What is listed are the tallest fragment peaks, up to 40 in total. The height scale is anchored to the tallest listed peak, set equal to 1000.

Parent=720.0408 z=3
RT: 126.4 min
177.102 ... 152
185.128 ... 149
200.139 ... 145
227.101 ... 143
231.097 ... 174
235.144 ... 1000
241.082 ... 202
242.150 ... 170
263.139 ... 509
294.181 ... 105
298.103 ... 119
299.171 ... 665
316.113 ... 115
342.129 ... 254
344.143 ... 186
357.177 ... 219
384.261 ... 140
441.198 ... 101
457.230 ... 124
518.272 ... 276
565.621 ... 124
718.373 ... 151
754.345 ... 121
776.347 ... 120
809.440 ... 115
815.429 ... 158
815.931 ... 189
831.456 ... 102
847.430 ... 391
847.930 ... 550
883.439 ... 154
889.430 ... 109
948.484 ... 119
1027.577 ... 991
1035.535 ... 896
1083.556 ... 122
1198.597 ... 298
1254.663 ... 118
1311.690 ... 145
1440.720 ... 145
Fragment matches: 809.440 [y6]; 1035.535 [y8]; 1198.597 [y9]; 1311.690 [y10]; 1440.720 [y11]; 948.484 [y15(2+)]; 263.139 [b2]; 718.373 [b6]; 847.430 [b7]; 883.439 [y14-17(2+)]; 235.144 [a2]; 227.101 [int. PE]; 242.150 [int. LQ]; 344.143 [int. DVE]; 357.177 [int. LQD]; 457.230 [int. DVEL]; 776.347 [int. PEYKEE]
Proposed peptide: YVLQDVELYPEYKEELK
P(correct): 90%
Calculated mass: 2157.0882 Da | Precursor error: +5.7 ppm | Intensity explained: 49% | Backbone bonds with an ion: 6 of 16 | From protein: Uncharacterized protein aq_460 (aq_460, O66765) | Protein positions: 129-145 | Taxon: Aquifex aeolicus

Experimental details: Sample: Aquifex aeolicus. Cleavage enzyme: trypsin. These are HCD spectra acquired on Q Exactive.